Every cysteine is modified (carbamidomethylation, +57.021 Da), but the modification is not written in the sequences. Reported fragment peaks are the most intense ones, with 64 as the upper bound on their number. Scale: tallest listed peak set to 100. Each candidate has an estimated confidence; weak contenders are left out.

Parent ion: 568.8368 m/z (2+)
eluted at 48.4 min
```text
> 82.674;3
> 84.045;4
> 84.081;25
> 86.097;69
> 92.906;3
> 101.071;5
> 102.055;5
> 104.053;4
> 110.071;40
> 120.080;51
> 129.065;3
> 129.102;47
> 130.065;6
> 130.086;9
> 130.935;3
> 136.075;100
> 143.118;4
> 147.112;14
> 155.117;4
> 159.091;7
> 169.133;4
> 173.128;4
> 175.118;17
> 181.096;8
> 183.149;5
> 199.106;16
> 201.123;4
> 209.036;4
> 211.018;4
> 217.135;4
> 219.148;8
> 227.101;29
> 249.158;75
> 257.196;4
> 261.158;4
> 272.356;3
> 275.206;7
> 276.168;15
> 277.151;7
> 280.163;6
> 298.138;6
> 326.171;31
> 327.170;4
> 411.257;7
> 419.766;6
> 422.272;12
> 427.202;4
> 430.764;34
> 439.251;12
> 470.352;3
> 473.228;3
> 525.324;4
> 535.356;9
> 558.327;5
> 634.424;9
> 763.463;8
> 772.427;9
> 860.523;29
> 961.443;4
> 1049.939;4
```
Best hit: YLPEVIFKK
Conf.: very high
Could also be: none close
Theoretical neutral mass: 1135.6641 Da
Intensity explained: 75%
Observed mass: 1135.659 Da
Assignments:
```text
> 82.674;3 n/a
> 84.045;4 immonium E-H2O
> 84.081;25 immonium K-NH3
> 86.097;69 immonium L/I
> 92.906;3 n/a
> 101.071;5 n/a
> 102.055;5 immonium E
> 104.053;4 n/a
> 110.071;40 n/a
> 120.080;51 immonium F
> 129.065;3 n/a
> 129.102;47 y1-H2O
> 130.065;6 n/a
> 130.086;9 y1-NH3
> 130.935;3 n/a
> 136.075;100 immonium Y
> 143.118;4 n/a
> 147.112;14 y1
> 155.117;4 n/a
> 159.091;7 n/a
> 169.133;4 n/a
> 173.128;4 n/a
> 175.118;17 n/a
> 181.096;8 n/a
> 183.149;5 n/a
> 199.106;16 int. PE-CO
> 201.123;4 n/a
> 209.036;4 n/a
> 211.018;4 n/a
> 217.135;4 n/a
> 219.148;8 n/a
> 227.101;29 int. PE
> 249.158;75 a2
> 257.196;4 y2-H2O
> 261.158;4 int. IF
> 272.356;3 n/a
> 275.206;7 y2
> 276.168;15 int. FK
> 277.151;7 b2
> 280.163;6 n/a
> 298.138;6 n/a
> 326.171;31 int. PEV
> 327.170;4 n/a
> 411.257;7 n/a
> 419.766;6 n/a
> 422.272;12 y3
> 427.202;4 n/a
> 430.764;34 y7^2+
> 439.251;12 int. LPEV
> 470.352;3 n/a
> 473.228;3 n/a
> 525.324;4 n/a
> 535.356;9 y4
> 558.327;5 n/a
> 634.424;9 y5
> 763.463;8 y6
> 772.427;9 n/a
> 860.523;29 y7
> 961.443;4 n/a
> 1049.939;4 n/a
```

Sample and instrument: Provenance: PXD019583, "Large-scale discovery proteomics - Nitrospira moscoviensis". The biological material was derived from Nitrospira moscoviensis. Sample details: run type: fraction series; strain: M-1; genome: NZ_CP011801.1; material: cells; medium: NOB mineral salts medium with nitrite; setting: membrane bioreactor, steady state; extract: soluble protein fraction, high pH reversed-phase fractionated; fraction: high pH fraction 6. Peptides were produced with trypsin as the protease. Measurements were performed with Q Exactive as the instrument.